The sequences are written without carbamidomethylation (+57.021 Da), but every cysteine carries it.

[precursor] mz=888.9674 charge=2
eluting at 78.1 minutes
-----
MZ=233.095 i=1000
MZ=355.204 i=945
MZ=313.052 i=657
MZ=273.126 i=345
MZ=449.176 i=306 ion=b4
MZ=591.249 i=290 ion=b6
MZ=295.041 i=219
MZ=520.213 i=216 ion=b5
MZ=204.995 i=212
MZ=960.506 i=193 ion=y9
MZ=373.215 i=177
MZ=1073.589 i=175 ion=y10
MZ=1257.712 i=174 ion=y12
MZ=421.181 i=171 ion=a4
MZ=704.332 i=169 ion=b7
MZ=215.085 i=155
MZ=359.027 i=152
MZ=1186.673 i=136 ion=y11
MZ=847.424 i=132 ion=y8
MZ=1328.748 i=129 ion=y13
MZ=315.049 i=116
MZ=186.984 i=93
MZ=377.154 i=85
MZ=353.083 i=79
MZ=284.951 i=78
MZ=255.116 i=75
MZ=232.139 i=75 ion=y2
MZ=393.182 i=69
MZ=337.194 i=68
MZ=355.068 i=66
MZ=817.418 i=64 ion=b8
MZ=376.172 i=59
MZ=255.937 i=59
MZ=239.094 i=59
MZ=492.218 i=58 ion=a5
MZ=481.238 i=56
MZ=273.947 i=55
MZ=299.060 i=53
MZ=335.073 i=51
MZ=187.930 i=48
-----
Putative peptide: (pyro)-QEAHAALILSQSLAEGR (90%)
Theoretical neutral mass: 1775.9166 Da; Intensity explained: 31%; Bond coverage: 7 of 16; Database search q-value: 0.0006; Measured neutral mass: 1775.920 Da; Order not fixed by the main ion series: Q1-H4, S10-E15, G16-R17

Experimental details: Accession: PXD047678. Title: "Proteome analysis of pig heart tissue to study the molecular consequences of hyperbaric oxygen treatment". Organism: Sus scrofa domesticus. Experimental condition: material: heart tissue (left ventricle); treatment: control (normobaric ventilation); extract: Triton X-100 soluble supernatant. The protein sample was treated with trypsin for digestion. The instrument in this experiment was Q Exactive; ions were fragmented by HCD.